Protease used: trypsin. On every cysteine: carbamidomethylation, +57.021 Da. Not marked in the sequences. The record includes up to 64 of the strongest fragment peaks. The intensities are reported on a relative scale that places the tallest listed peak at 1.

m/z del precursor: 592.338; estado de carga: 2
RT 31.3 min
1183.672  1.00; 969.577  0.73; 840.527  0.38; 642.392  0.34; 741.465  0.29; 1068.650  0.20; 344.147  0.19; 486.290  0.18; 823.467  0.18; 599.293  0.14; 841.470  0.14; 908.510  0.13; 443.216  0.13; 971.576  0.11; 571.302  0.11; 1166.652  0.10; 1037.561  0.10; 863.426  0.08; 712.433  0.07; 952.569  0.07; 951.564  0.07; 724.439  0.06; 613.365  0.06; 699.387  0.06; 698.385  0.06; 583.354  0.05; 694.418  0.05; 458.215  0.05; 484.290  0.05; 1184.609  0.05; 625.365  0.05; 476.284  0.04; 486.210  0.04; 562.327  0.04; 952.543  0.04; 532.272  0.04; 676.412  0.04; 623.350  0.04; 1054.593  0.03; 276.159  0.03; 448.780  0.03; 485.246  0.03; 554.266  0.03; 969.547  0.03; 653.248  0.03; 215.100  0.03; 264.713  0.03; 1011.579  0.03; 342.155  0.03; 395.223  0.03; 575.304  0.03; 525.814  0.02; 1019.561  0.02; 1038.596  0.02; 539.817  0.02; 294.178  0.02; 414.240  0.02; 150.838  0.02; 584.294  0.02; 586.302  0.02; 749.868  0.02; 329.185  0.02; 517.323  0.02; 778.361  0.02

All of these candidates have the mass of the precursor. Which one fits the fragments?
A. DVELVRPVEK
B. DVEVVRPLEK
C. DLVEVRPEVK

Which one? B, DVEVVRPLEK.

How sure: 99%
Matched peaks: {"215.10": "b2", "276.16": "y2", "344.15": "b3", "443.22": "b4", "476.28": "y8-H2O^2", "484.29": "int. EVVR", "486.29": "y4", "525.81": "y9-H2O^2", "625.37": "y5-NH3", "642.39": "y5", "698.39": "b6", "724.44": "y6-NH3", "741.47": "y6", "840.53": "y7", "908.51": "b8", "951.56": "y8-H2O", "952.54": "y8-NH3", "952.57": "y8-H2O 13C", "969.58": "y8", "1019.56": "b9-H2O", "1037.56": "b9", "1068.65": "y9", "1183.67": "precursor"}